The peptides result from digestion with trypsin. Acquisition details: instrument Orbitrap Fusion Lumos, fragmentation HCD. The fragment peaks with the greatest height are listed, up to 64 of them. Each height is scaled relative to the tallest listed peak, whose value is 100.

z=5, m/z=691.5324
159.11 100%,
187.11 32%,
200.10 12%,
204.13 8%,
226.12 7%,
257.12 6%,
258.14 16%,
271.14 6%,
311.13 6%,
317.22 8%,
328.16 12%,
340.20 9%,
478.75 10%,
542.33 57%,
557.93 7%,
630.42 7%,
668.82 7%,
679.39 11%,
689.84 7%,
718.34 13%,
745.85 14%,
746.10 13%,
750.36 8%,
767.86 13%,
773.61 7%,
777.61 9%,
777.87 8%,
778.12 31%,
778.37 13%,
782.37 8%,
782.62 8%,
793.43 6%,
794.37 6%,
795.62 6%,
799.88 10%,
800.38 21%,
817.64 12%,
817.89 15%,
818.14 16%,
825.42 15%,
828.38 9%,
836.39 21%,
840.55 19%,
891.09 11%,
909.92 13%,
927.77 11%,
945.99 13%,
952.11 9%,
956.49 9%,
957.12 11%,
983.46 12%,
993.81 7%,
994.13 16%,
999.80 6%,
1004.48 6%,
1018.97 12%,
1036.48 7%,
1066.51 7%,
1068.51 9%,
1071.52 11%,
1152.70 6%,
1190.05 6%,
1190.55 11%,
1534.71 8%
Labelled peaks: 204.13 = y2 +GK, 317.22 = y3 +L, 159.11 = y3++, 542.33 = y5 +PQ, 679.39 = y6 +H, 340.20 = y6++, 793.43 = y7 +N, 956.49 = y8 +Y, 478.75 = y8++, 1071.52 = y9 +N(deam), 1534.71 = y13, 767.86 = y13++, 836.39 = y14++ +H, 557.93 = y14+++, 909.92 = y15++ +F, 983.46 = y16++ +F, 1018.97 = y17++ +A, 1068.51 = y18++ +V, 1190.05 = y20++ +DQ, 957.12 = y24+++, 999.80 = y25+++ +Q, 187.11 = b2 +SV, 258.14 = b3 +A, 200.10 = int(AQ), 226.12 = int(PQ), 257.12 = int(QQ), 271.14 = int(AAQ), 328.16 = int(AQQ), 1190.55 = y20++ iso1
Interpretation: SVAAQQAQYKDQVAFFHGC(cam)FVN(deam)YNHPQLGK
Confidence in the match: 99%
Alternative assignments: n/a
Modified residues: carbamidomethylation on C19 and deamidation on N22
Chemical formula: C156H225N43O45S
Calculated mass: 3452.6360 Da
Mass error: -3.0 ppm
Share of listed intensity explained: 54%
Backbone bonds with an ion: 18 of 29